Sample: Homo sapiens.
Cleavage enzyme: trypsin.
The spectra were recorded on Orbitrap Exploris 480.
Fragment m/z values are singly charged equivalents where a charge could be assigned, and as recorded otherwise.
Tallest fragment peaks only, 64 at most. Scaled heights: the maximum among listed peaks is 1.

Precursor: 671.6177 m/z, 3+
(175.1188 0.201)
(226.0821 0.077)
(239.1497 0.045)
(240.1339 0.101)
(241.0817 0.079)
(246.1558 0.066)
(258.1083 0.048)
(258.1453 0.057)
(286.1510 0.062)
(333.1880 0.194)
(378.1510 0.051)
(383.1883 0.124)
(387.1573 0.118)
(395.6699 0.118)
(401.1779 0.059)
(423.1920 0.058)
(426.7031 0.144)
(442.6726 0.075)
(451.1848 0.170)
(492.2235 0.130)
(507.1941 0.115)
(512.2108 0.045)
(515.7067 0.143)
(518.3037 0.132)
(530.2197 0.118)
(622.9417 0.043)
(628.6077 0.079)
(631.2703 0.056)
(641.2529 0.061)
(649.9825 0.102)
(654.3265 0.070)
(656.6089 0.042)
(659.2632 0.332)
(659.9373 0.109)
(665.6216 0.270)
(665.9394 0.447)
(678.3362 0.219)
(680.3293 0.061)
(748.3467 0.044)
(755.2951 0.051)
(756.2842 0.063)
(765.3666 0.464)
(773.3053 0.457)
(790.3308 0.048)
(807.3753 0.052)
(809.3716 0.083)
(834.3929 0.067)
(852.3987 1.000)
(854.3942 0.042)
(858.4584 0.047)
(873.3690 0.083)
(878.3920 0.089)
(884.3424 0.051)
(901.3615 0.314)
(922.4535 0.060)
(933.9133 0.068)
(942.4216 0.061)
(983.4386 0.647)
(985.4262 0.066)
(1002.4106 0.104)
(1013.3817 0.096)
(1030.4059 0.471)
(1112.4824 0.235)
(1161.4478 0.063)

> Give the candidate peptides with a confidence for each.
ERDEENQEMSSC[+57.0215]K[+57.0215]SAR
Posterior probability: 90%

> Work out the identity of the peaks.
175.1188 -> y1 | 246.1558 -> y2 | 258.1083 -> internal-QE | 286.1510 -> b2 | 333.1880 -> y3 | 378.1510 -> b6-H2O^2 | 383.1883 -> y6^2 | 387.1573 -> b6^2 | 401.1779 -> b3 | 426.7031 -> y7^2 | 442.6726 -> b7-NH3^2 | 451.1848 -> b7^2 | 492.2235 -> y8^2 | 507.1941 -> b8-NH3^2 | 512.2108 -> b4-H2O | 515.7067 -> b8^2 | 518.3037 -> y4 | 530.2197 -> b4 | 628.6077 -> y15^3 | 631.2703 -> a5 | 641.2529 -> b5-H2O | 659.2632 -> b5 | 665.9394 -> precursor-NH3^3 | 678.3362 -> y5 | 748.3467 -> y6-NH3 | 755.2951 -> b6-H2O | 756.2842 -> b6-NH3 | 765.3666 -> y6 | 773.3053 -> b6 | 834.3929 -> y7-H2O | 852.3987 -> y7 | 873.3690 -> a7 | 884.3424 -> b14^2 | 901.3615 -> b7 | 983.4386 -> y8 | 1002.4106 -> a8 | 1013.3817 -> b8-NH3 | 1030.4059 -> b8 | 1112.4824 -> y9 | 1161.4478 -> b9